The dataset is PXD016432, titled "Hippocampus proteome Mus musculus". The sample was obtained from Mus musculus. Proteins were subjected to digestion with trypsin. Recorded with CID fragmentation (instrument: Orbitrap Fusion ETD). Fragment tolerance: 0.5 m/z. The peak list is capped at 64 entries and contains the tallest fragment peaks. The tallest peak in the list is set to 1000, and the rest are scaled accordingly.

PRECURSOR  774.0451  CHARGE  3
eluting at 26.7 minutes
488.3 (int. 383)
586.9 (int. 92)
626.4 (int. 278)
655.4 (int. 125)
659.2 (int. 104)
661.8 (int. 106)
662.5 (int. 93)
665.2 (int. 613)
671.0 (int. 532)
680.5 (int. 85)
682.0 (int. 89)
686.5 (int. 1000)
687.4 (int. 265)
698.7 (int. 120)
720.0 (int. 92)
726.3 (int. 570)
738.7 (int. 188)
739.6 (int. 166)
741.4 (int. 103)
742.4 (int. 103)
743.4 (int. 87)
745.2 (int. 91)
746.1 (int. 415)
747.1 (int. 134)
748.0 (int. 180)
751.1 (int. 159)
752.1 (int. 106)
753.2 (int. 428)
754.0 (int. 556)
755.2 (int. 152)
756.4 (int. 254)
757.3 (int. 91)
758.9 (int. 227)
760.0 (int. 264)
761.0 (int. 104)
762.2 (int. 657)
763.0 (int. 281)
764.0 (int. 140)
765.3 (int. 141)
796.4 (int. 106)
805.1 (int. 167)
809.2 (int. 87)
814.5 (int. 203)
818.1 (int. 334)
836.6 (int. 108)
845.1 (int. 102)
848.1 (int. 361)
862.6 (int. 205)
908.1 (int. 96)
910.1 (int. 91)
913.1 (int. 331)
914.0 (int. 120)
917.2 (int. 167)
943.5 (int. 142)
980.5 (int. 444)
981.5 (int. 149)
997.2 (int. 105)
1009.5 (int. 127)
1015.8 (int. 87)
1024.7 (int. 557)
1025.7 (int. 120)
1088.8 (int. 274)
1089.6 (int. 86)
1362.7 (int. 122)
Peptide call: [+43.0058]-TKPQQPAGEPATQEQPTPESR [80%]; else something else [20%]
Measured neutral mass: 2319.113 Da
Fragment annotation:
* 488.3 = y4
* 586.9 = y10^2
* 626.4 = b5
* 671.0 = y12^2
* 680.5 = b13-H2O^2
* 686.5 = y6
* 687.4 = y6 isotope
* 726.3 = y20^3
* 754.0 = b14^2
* 796.4 = y7-H2O
* 814.5 = y7
* 818.1 = b15^2
* 848.1 = y16^2
* 908.1 = b17-H2O^2
* 917.2 = b17^2
* 943.5 = y8
* 980.5 = b9
* 981.5 = b9 isotope
* 1024.7 = y19^2
* 1088.8 = y20^2